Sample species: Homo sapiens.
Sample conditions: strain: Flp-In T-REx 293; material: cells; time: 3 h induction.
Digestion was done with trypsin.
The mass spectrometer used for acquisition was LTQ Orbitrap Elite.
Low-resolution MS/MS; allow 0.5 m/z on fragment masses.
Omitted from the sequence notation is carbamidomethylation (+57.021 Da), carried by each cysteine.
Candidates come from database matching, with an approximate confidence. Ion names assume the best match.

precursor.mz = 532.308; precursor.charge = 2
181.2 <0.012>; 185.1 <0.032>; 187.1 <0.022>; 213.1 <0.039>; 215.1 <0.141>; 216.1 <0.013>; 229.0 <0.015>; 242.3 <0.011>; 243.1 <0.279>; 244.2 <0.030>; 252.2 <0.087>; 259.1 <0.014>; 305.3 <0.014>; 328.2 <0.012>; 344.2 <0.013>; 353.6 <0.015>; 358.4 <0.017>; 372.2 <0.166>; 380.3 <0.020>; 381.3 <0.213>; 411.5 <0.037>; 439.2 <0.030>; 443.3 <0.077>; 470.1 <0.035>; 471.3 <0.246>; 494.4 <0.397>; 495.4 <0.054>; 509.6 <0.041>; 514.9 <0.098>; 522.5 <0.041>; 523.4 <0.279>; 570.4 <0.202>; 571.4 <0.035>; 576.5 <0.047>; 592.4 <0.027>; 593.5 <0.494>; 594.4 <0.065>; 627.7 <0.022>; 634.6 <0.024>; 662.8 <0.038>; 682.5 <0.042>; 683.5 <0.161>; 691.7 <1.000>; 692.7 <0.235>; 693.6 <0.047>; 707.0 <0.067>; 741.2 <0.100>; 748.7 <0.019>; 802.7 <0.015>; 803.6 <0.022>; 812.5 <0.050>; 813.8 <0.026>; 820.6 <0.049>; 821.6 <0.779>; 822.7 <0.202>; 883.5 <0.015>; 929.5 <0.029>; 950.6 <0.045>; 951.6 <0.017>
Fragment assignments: y1 181.2; a2 215.1; b2 243.1; y2 252.2; a3 344.2; b3 372.2; y3 381.3; y7(2+) 411.5; a4 443.3; b4 471.3; y4 494.4; y4 isotope 495.4; p-18(2+) 523.4; b5 570.4; b5 isotope 571.4; y5 593.5; y5 isotope 594.4; b6 683.5; y7-18 803.6; b7 812.5; y7 821.6; y7 isotope 822.7; y8 950.6; y8 isotope 951.6
Candidate: IEEVVLEAR[+6.0201]
How sure: 99%
Chemical formula: C40[13C]6H80N12O16 | Calculated mass: 1062.6017 Da | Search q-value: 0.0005 | Species: Homo sapiens | Measured neutral mass: 1062.601 Da | Order taken from the database: none